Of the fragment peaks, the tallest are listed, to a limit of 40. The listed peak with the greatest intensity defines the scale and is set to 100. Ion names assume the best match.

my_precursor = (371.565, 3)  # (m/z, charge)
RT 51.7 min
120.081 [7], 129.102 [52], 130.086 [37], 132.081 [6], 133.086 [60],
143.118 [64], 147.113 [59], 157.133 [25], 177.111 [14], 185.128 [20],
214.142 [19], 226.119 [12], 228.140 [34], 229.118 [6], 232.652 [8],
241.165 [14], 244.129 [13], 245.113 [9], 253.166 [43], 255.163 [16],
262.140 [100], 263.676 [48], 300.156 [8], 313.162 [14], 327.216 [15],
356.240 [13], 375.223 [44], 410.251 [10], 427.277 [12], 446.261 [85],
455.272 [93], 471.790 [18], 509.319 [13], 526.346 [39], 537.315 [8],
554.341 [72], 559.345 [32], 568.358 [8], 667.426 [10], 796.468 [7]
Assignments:
- 147.113: y1
- 262.140: y2
- 375.223: y3
- 446.261: y4
- 559.345: y5
- 471.790: y8++
- 327.216: b2
- 455.272: b3
- 228.140: b3++
- 554.341: b4
- 667.426: b5
- 129.102: y1-H2O
- 130.086: y1-NH3
- 244.129: y2-H2O
- 245.113: y2-NH3
- 537.315: b4-NH3
- 143.118: a1
- 427.277: a3
- 526.346: a4
- 157.133: int(LA-CO)
- 185.128: int(LA)
- 229.118: int(LD)
- 300.156: int(ALD)
Ranked matches:
  (+57.02)-IRQVLALDK: 90%
PTMs: carbamidomethylation on the N-terminus | Elemental formula: C49H89N15O14 | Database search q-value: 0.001 | From protein: glutamine--fructose-6-phosphate transaminase (isomerizing) (LOC113492741, A0A7E5VD55) | Taxon: Trichoplusia ni

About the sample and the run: Species sampled: Trichoplusia ni. Sample details: strain: High Five cells; material: purified recombinant human UBR4/KCMF1/CALM1 complex with copurified insect proteins; extract: HisTrap affinity and size-exclusion purification. Peptides were produced with trypsin as the protease. Setup: Orbitrap Exploris 480, HCD.